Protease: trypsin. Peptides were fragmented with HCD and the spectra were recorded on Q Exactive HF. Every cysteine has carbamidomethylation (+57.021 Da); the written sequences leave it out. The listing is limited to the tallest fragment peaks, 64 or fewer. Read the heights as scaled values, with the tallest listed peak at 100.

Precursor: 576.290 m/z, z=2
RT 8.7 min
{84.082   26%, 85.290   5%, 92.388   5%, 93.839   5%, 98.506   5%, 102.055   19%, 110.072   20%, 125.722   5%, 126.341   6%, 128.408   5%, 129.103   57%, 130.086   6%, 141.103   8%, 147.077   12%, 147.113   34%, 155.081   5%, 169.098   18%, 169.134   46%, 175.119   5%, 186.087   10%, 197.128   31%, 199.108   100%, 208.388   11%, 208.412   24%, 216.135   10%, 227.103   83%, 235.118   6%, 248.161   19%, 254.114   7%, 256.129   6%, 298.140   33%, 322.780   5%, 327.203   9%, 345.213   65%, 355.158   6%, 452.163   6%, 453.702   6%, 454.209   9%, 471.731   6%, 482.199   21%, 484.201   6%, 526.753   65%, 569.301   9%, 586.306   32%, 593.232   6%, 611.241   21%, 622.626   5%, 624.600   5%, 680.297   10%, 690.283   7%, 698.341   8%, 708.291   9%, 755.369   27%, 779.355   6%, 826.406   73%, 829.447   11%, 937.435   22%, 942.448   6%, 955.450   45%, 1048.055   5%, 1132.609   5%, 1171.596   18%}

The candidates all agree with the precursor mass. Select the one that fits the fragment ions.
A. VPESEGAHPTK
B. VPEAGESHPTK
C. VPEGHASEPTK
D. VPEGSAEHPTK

B, which is VPEAGESHPTK. The b and y ions that match come to 7 for A, 10 for B, 7 for C and 7 for D.

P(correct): 0.99
Peak identities: internal-PT (199.108) | internal-PE (227.103) | y8 (826.406) | y3 (345.213) | y10^2 (526.753) | y1-H2O (129.103) | a2 (169.134) | y9 (955.450) | y1 (147.113) | internal-PEA (298.140) | b2 (197.128) | y7 (755.369) | imm. K-NH3 (84.082) | y9-H2O (937.435) | imm. H (110.072) | y2 (248.161) | imm. E (102.055) | y5 (569.301) | y3-H2O (327.203) | y6 (698.341) | internal-PEAGE (484.201) | y1-NH3 (130.086) | internal-HP (235.118)